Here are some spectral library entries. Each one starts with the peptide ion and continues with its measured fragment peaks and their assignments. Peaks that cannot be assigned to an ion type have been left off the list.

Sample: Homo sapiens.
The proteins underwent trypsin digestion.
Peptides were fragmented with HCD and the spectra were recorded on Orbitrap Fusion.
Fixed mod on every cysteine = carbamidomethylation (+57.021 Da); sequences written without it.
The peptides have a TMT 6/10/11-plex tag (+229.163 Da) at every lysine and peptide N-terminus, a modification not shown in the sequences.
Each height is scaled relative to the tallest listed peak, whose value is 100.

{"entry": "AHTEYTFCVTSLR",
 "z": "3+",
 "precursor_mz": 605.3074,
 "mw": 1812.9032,
 "mz_values": [120.080, 133.043, 136.075, 158.093, 175.119, 230.169, 261.155, 270.160, 301.206, 325.675, 334.682, 438.265, 476.278, 575.348, 735.380, 983.491],
 "intensity_values": [16, 5, 40, 5, 24, 100, 10, 5, 6, 6, 8, 10, 6, 8, 9, 5],
 "assignment": ["imm. F", "imm. C(cam)", "imm. Y", "y1-NH3", "y1", "tag ion", "b3-H2O^2+", "b3^2+", "b1", "b4-H2O^2+", "b4^2+", "b2", "y4", "y5", "y6", "y8"]}
Estimated confidence: very strong, 99%

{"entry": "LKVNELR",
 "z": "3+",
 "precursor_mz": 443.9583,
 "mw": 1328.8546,
 "mz_values": [158.092, 175.118, 230.169, 271.176, 288.202, 315.257, 343.254, 350.760, 400.296, 457.315, 494.308, 521.835],
 "intensity_values": [16, 95, 72, 8, 100, 9, 20, 23, 24, 56, 11, 74],
 "assignment": ["y1-NH3", "y1", "tag ion", "y2-NH3", "y2", "a1", "b1", "b2^2+", "b3^2+", "b4^2+", "y6^2+", "b5^2+"]}
Estimated confidence: very strong, 99%